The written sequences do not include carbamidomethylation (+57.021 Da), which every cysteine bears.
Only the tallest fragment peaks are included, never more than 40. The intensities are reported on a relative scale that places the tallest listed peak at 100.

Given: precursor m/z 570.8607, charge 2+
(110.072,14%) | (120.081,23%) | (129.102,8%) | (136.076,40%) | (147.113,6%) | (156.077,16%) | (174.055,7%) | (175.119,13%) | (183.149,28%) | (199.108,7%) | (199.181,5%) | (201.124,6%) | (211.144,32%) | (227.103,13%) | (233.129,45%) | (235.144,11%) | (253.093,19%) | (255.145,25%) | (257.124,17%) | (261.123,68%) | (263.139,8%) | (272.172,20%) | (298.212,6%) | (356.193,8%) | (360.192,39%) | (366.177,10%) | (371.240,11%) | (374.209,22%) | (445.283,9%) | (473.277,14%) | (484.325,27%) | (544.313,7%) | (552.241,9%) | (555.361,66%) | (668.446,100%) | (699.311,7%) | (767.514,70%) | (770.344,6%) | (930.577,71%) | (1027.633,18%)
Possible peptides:
  LPYVLAIVPR [0.99]
Modified residues: none | Chemical formula: C56H93N13O12 | Precursor error: +0.2 ppm | Matched intensity: 81% | Observed mass: 1139.707 Da | Residues whose order the peaks leave open: none
Peak annotations:
- 136.076: imm. Y
- 175.119: y(1)
- 183.149: a(2)
- 211.144: b(2)
- 233.129: int(PY-CO)
- 235.144: int(YV-CO)
- 255.145: y(2)-NH3
- 261.123: int(PY)
- 263.139: int(YV)
- 272.172: y(2)
- 298.212: int(LAI)
- 356.193: b(3)-H2O
- 360.192: int(PYV)
- 371.240: y(3)
- 374.209: b(3)
- 445.283: a(4)
- 473.277: b(4)
- 484.325: y(4)
- 544.313: int(PYVLA)
- 555.361: y(5)
- 668.446: y(6)
- 767.514: y(7)
- 930.577: y(8)
- 1027.633: y(9)

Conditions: Species in the dataset: Spodoptera frugiperda and Trichoplusia ni. Conditions of this sample: strain: Sf21; material: cells; extract: tryptic peptides, high pH reversed-phase prefractionated; method: MaxQuant Andromeda peak list, HCD FTMS. The digesting enzyme was trypsin. Where isotope peaks gave a fragment's charge, it was converted to its singly charged m/z.